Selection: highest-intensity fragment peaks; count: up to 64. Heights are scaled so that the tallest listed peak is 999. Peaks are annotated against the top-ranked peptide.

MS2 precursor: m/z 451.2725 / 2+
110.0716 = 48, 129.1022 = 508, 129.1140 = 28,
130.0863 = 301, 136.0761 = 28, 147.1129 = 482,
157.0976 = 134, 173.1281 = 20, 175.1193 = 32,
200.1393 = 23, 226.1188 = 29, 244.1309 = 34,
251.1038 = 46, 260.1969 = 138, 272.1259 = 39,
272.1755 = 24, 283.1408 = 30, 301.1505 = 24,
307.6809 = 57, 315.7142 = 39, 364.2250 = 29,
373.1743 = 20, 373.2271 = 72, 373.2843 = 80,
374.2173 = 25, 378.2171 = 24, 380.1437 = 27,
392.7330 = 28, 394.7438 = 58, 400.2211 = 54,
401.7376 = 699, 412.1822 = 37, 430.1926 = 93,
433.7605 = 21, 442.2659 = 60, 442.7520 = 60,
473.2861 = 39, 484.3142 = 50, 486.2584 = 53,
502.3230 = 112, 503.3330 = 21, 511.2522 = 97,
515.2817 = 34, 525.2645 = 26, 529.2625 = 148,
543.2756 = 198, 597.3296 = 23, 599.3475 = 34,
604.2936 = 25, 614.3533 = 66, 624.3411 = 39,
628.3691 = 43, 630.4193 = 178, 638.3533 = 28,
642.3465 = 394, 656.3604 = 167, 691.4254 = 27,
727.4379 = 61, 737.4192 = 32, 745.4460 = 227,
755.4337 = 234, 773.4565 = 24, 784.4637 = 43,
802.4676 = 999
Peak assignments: 147.1129 y1 +K, 260.1969 y2 +L, 373.2843 y3 +I, 502.3230 y4 +E, 630.4193 y5 +K, 315.7142 y5(2+), 745.4460 y6 +D, 373.2271 y6(2+), 802.4676 y7 +G, 401.7376 y7(2+), 157.0976 b2 +VG, 272.1259 b3 +D, 400.2211 b4 +K, 529.2625 b5 +E, 642.3465 b6 +I, 755.4337 b7 +L, 378.2171 b7(2+), 130.0863 y1-NH3, 484.3142 y4-H2O, 727.4379 y6-H2O, 364.2250 y6-H2O(2+), 784.4637 y7-H2O, 392.7330 y7-H2O(2+), 511.2522 b5-H2O, 624.3411 b6-H2O, 737.4192 b7-H2O, 129.1022 a2, 244.1309 a3, 614.3533 a6, 442.2659 precursor-H2O(2+), 301.1505 int GDK, 373.1743 int DKE, 430.1926 int GDKE, 486.2584 int DKEI
Hits:
#1 VGDKEILK	confident
Monoisotopic mass: 900.5280 Da; Precursor mass error: +2.7 ppm; Cleavages seen: 7 of 7; From protein: ABC transporter ATP-binding protein (MMP1168, Q6LY25); Residues whose order the peaks leave open: none

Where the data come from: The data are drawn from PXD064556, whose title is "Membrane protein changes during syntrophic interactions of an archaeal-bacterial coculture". The study covers Nitratidesulfovibrio vulgaris str. Hildenborough and Methanococcus maripaludis S2. The proteins underwent trypsin digestion. Run on Orbitrap Exploris 480, fragmented with HCD.